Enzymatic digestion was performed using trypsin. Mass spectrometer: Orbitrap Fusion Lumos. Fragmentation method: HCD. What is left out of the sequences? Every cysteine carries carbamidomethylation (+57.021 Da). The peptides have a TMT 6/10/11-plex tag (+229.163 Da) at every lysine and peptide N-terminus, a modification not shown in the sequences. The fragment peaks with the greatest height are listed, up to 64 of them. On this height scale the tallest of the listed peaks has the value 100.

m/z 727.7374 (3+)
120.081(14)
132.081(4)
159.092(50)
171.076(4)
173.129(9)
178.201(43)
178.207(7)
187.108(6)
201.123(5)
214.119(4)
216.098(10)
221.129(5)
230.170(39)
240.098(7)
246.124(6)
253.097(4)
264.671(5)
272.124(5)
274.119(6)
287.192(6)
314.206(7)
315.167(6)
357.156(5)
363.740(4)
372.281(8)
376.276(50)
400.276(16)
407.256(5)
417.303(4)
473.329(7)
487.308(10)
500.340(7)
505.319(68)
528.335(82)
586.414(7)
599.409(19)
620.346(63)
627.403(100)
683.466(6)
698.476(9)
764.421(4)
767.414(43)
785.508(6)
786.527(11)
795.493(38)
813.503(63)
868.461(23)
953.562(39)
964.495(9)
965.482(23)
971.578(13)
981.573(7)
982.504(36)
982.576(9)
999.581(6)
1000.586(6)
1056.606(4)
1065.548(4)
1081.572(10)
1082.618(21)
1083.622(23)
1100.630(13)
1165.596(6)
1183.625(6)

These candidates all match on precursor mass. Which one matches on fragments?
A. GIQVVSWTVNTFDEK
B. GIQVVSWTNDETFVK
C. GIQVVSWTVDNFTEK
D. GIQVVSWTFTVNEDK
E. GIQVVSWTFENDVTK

A fits best.

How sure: 0.99
Explained peaks:
immonium F	120.081
immonium W	159.092
TV-CO internal	173.129
VS internal	187.108
TV internal	201.123
VN internal	214.119
NT internal	216.098
cleaved tag	230.170
SW-CO internal	246.124
SW internal	274.119
b1	287.192
TVN internal	315.167
a2	372.281
y1	376.276
b2	400.276
y2-H2O	487.308
a3	500.340
y2	505.319
b3	528.335
a4	599.409
y3	620.346
b4	627.403
y4	767.414
a6	785.508
b6-H2O	795.493
b6	813.503
y5	868.461
y6-H2O	964.495
y6-NH3	965.482
b7-H2O	981.573
y6	982.504
b7	999.581
b7 iso1	1000.586
y7	1081.572
b8-H2O	1082.618
b8-H2O iso1	1083.622
b8	1100.630
y8-NH3	1165.596